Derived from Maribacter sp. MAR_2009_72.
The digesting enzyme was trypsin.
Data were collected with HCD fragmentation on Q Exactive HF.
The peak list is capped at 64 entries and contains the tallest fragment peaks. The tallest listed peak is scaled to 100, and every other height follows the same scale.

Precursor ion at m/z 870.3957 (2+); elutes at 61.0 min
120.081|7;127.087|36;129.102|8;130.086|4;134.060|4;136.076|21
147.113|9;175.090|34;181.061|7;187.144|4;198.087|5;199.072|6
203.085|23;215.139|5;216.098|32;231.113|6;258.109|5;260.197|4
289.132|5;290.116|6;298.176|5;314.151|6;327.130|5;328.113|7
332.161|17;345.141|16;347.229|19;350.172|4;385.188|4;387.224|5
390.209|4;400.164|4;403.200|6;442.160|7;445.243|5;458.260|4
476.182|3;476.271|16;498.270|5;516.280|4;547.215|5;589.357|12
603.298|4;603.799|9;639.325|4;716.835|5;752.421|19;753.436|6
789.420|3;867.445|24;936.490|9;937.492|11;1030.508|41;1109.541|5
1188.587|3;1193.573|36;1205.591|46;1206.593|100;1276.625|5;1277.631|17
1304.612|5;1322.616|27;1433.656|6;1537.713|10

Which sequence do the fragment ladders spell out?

The uncharged mass of the precursor at m/z 870.3957 (2+) is 1738.777 Da.

y series, C-terminal residue first, counted from water plus a proton (19.018):
y1 147.113: +128.095 = K
y2 260.197: +113.084 = L/I
y3 347.229: +87.032 = S
y4 476.271: +129.042 = E
y5 589.357: +113.086 = L/I
y6 752.421: +163.064 = Y
y7 867.445: +115.024 = D
y8 1030.508: +163.063 = Y
y9 1193.573: +163.065 = Y
y10 1322.616: +129.043 = E
y12 1537.713: +215.097 = perhaps N + T, or Q + S (order unknown)
Interval from the last y ion to the full peptide (MH+): 202.07 = perhaps A + M, or C + V, or D + S (order unknown)

From the N-terminus, the b series, with one proton (1.007) as its origin:
b2 203.085: +202.078 = perhaps A + M, or C + V, or D + S, or T + T (order unknown)
b3 290.116: +87.031 = S
b5 547.215: +257.099 = perhaps A + W, or E + Q (order unknown)

From b 290.116, y 1322.616 and the neutral mass: 128.06 = Q

Putting the steps together: <gap 202.078>SQEYYDYLESLK. This is not a full sequence. Leu and Ile weigh the same, so both are written L.

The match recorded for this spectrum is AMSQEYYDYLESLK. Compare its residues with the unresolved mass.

202.078 = AM (calculated 202.078)
The peptide's calculated mass is 1738.776 Da.

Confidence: almost certain
Peak assignments: 147.113: y1, 260.197: y2, 347.229: y3, 476.271: y4, 589.357: y5, 752.421: y6, 867.445: y7, 1030.508: y8, 1193.573: y9, 1322.616: y10, 1537.713: y12, 203.085: b2, 290.116: b3, 547.215: b5, 129.102: y1-H2O, 130.086: y1-NH3, 458.260: y4-H2O, 1304.612: y10-H2O, 1433.656: y11-NH3, 716.835: y11-H2O++, 400.164: b4-H2O, 175.090: a2, 198.087: int. SQ-H2O, 216.098: int. SQ, 258.109: int. QE, 327.130: int. SQE-H2O, 345.141: int. SQE, 442.160: int. YYD, 476.182: int. MSQE, 136.076: immonium Y
Looks chimeric with: FTTLAPGDFATNIASGR [z=2] - 350.172: b3, 390.209: y4, 789.420: y8, 936.490: y9, 1205.591: y12, 1276.625: y13